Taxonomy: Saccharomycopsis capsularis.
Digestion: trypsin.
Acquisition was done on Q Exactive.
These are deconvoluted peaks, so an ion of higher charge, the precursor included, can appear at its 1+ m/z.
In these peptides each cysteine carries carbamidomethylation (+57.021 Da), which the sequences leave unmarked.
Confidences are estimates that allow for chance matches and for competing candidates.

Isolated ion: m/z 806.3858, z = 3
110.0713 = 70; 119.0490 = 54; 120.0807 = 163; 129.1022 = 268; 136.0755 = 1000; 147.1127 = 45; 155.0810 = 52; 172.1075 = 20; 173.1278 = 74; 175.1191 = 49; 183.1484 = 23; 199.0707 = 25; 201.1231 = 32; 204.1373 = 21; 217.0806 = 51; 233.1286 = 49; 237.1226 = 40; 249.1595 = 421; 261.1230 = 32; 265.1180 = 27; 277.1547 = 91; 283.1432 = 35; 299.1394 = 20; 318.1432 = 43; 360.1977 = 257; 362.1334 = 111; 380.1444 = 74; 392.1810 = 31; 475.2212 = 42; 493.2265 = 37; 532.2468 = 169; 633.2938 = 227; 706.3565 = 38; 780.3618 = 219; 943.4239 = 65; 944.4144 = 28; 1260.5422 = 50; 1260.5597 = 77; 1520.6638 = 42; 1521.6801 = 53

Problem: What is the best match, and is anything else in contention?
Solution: YIDTYLKPYPGYYFTGDGAGR - confident

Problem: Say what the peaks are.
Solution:
- y1, 175.1191
- y4, 360.1977
- y5, 475.2212
- y6, 532.2468
- y7, 633.2938
- y8, 780.3618
- y9, 943.4239
- y12, 1260.5597
- y14, 1520.6638
- b2, 277.1547
- b3, 392.1810
- b4, 493.2265
- a2, 249.1595
- int(PG), 155.0810
- int(DT-H2O), 199.0707
- int(DT), 217.0806
- int(PY-CO), 233.1286
- int(TY-CO), 237.1226
- int(PY), 261.1230
- int(TY), 265.1180
- int(YPG), 318.1432
- int(DTY-H2O), 362.1334
- int(DTY), 380.1444
- imm(F), 120.0807
- imm(Y), 136.0755
- y14 M+1, 1521.6801

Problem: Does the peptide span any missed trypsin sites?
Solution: Count: 0.